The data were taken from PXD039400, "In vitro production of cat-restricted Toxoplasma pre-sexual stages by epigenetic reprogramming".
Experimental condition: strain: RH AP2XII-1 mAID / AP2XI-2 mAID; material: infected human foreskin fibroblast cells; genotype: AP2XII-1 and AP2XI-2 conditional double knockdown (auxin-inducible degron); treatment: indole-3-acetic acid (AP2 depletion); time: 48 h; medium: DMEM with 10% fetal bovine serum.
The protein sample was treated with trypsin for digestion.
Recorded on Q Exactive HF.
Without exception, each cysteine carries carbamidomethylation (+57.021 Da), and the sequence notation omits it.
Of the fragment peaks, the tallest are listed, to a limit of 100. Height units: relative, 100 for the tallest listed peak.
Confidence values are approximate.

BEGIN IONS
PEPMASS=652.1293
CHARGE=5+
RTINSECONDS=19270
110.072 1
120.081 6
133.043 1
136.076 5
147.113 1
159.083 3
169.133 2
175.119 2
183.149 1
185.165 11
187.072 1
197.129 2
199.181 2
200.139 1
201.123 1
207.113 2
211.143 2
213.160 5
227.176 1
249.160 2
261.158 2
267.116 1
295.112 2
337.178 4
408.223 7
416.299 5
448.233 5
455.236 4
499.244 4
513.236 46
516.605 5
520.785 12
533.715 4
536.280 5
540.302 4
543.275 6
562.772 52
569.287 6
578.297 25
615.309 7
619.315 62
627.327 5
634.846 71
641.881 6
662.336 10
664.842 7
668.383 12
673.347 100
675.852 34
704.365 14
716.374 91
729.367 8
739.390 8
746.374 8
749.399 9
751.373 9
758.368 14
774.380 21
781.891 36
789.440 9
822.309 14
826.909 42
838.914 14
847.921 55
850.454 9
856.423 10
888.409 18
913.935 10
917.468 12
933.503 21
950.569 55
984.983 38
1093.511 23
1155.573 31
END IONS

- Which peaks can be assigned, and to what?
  [(147.11, "y1"), (416.30, "y3"), (668.38, "y5"), (261.16, "y6^3"), (520.79, "y8^2"), (1155.57, "y9"), (578.30, "y9^2"), (634.85, "y10^2"), (716.37, "y11^2"), (781.89, "y12^2"), (615.31, "b5"), (888.41, "b8"), (513.24, "b9^2"), (562.77, "b10^2"), (619.32, "b11^2"), (675.85, "b12^2"), (704.37, "b13^2"), (847.92, "b16^2"), (200.14, "y3-17^2"), (569.29, "y9-18^2"), (746.37, "b14-17^2"), (774.38, "b15-18^2"), (838.91, "b16-18^2"), (185.17, "internal VI-28"), (187.07, "internal GE"), (199.18, "internal IL-28"), (213.16, "internal VI"), (227.18, "internal IL"), (267.12, "internal MY-28"), (295.11, "internal MY"), (110.07, "imm H"), (133.04, "imm C(cam)"), (136.08, "imm Y")]

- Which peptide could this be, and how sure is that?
  TRVEESGEHVILGTGEMYLDCVLHDLRK [0.99]

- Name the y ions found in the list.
  y1, y3, y5, y6, y8, y9, y10, y11 and y12.

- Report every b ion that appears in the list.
  b5, b8, b9, b10, b11, b12, b13 and b16.